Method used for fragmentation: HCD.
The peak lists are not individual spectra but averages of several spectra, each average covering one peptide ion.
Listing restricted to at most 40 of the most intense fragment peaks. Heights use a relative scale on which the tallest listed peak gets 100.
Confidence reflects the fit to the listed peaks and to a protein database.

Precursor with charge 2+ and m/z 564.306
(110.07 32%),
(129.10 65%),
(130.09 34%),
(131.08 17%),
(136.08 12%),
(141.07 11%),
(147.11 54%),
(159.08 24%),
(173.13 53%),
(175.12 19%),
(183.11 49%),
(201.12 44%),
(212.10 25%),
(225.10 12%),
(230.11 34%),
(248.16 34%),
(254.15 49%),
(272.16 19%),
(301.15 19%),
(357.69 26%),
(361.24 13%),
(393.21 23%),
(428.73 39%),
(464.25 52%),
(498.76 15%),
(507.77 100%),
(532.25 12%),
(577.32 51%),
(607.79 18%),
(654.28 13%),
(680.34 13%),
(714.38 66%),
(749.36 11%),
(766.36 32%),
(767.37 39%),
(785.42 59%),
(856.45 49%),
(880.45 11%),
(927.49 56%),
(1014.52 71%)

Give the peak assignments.
- y1, 147.11
- y2, 248.16
- y3, 361.24
- y5, 577.32
- y6, 714.38
- y6^2, 357.69
- y7, 785.42
- y7^2, 393.21
- y8, 856.45
- y8^2, 428.73
- y9, 927.49
- y9^2, 464.25
- y10, 1014.52
- y10^2, 507.77
- b2, 201.12
- b3, 272.16
- b8, 767.37
- b9, 880.45
- y1-H2O, 129.10
- y1-NH3, 130.09
- y10-H2O^2, 498.76
- b2-H2O, 183.11
- b3-H2O, 254.15
- b8-H2O, 749.36
- a2, 173.13
- int. SA-CO, 131.08
- int. SA-H2O, 141.07
- int. SA, 159.08
- int. SAA-H2O, 212.10
- int. HS, 225.10
- int. SAA, 230.11
- int. SAAA, 301.15
- immonium H, 110.07

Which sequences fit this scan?
ISAAAHSELTK (near certain)

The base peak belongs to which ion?
m/z: 507.77 | Ion: y10^2 | Description: the last 10 residues (SAAAHSELTK), charge 2+